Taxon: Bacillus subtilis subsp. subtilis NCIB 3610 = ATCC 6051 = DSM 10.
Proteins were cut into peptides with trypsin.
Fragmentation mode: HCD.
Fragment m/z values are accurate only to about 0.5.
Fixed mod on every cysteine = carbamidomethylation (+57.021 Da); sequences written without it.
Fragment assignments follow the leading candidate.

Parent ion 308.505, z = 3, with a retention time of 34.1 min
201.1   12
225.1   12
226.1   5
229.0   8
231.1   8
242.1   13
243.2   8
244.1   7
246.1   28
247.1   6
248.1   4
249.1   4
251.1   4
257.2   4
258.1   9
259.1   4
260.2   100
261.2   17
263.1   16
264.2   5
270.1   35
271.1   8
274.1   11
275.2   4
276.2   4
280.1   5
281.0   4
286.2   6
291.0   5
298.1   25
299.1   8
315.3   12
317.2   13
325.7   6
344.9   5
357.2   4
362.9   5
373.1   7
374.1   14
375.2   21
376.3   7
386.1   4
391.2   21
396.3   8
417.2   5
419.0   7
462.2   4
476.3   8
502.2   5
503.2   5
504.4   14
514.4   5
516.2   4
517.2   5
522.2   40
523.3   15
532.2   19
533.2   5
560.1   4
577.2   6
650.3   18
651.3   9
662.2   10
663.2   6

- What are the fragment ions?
  260.2 -> y2 +IK | 375.2 -> y3 +D | 522.2 -> y4 +F | 650.3 -> y5 +K | 274.1 -> b2 +SW | 242.1 -> y2-H2O | 246.1 -> a2 | 374.1 -> a3 | 376.3 -> y3 iso1 | 523.3 -> y4 iso1 | 651.3 -> y5 iso1

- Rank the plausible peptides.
  SWKFDIK, probability 99%